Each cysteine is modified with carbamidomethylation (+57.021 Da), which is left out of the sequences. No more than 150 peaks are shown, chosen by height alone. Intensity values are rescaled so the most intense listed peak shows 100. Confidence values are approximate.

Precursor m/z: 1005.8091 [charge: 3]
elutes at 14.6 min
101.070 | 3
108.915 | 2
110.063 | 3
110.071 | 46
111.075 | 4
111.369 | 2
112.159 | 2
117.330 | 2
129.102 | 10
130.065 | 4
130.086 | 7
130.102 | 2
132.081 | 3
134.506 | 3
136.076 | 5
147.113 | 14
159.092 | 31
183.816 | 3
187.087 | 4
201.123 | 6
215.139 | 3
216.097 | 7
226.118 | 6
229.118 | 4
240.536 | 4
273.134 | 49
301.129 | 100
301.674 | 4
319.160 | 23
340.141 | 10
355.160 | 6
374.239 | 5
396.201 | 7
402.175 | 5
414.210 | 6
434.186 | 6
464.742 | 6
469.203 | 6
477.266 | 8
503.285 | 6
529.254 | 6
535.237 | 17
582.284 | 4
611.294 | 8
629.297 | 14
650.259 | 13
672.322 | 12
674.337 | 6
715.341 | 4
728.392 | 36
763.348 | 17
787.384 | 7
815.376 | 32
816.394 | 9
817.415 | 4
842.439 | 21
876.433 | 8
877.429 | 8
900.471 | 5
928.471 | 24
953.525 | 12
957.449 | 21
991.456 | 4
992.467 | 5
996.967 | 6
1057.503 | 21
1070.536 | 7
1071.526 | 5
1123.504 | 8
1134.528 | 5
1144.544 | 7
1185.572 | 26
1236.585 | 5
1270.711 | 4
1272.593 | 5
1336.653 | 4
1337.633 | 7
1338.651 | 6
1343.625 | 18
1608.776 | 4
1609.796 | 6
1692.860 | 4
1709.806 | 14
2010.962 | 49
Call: HYLSQWIESQAWDSVDLDNPQENIK
Certainty: near certain
Elemental formula: C134H195N35O45 | Calculated monoisotopic mass: 3014.4046 Da | Mass error: +0.3 ppm | Measured neutral mass: 3014.405 Da
Peak identities: y1 +K (147.113) | y3 +NI (374.239) | y4 +E (503.285) | y6 +PQ (728.392) | y7 +N (842.439) | y8 +D (957.449) | y9 +L (1070.536) | y10 +D (1185.572) | b2 +HY (301.129) | b3 +L (414.210) | b5 +SQ (629.297) | b6 +W (815.376) | b7 +I (928.471) | b7++ (464.742) | b8 +E (1057.503) | b8++ (529.254) | b9 +S (1144.544) | b10 +Q (1272.593) | b11 +A (1343.625) | b11++ (672.322) | y1-H2O (129.102) | y1-NH3 (130.086) | b3-H2O (396.201) | b5-H2O (611.294) | a2 (273.134) | a6 (787.384) | a7 (900.471) | internal LS (201.123) | internal SQ (216.097) | internal PQ (226.118) | internal DL (229.118) | internal PQE (355.160) | internal SQW (402.175) | internal NPQE (469.203) | internal PQENI (582.284) | immonium Q (101.070) | immonium H (110.071) | immonium Y (136.076) | immonium W (159.092) | immonium H 13C (111.075)

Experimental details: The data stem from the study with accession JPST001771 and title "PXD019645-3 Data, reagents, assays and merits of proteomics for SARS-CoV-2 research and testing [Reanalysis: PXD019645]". Sample details: material: cells. Proteolysis: trypsin. Instrument for these spectra: Orbitrap Fusion Lumos.